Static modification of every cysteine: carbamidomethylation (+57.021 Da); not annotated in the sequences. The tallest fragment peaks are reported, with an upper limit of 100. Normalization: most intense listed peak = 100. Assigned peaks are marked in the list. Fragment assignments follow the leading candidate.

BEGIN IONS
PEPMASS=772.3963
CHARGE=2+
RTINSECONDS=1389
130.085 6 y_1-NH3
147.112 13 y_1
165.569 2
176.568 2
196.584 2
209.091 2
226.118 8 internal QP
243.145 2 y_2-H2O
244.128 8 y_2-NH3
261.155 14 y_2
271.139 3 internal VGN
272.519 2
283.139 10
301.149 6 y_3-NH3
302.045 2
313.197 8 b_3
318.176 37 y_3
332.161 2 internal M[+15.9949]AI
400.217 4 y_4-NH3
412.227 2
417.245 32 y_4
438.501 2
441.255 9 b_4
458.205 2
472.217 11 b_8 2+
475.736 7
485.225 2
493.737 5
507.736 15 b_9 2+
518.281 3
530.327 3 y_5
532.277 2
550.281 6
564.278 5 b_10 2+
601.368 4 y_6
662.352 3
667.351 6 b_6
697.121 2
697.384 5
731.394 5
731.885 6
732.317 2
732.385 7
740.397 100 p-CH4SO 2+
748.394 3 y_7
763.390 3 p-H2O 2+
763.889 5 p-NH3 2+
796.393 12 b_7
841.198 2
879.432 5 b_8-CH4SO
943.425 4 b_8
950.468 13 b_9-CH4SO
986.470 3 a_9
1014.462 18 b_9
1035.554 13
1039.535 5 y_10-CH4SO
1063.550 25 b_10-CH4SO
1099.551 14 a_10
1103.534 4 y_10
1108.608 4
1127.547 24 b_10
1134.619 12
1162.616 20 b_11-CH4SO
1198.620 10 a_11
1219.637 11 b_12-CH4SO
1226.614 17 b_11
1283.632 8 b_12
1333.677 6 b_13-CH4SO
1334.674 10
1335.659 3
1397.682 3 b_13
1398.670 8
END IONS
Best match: VGRQPEEM[+15.9949]AIVGNK (confidence 0.99)
Modifications: oxidation on M8; Chemical formula: C64H110N20O22S; Theoretical neutral mass: 1542.7824 Da; Precursor mass error: -2.8 ppm; Explained intensity: 79%; Cleavages seen: 10 of 13; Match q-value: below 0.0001; From protein: Hypothetical lipoprotein (Fjoh_1874, A5FIR7); Position in protein: 176-189; Protein's organism: Flavobacterium johnsoniae

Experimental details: The biological material was derived from Flavobacterium johnsoniae UW101. Conditions of this sample: strain: UW101; extract: SDS-PAGE gel bands, trypsin digest. Cleavage enzyme: trypsin. The measurements were made on Orbitrap Fusion Lumos.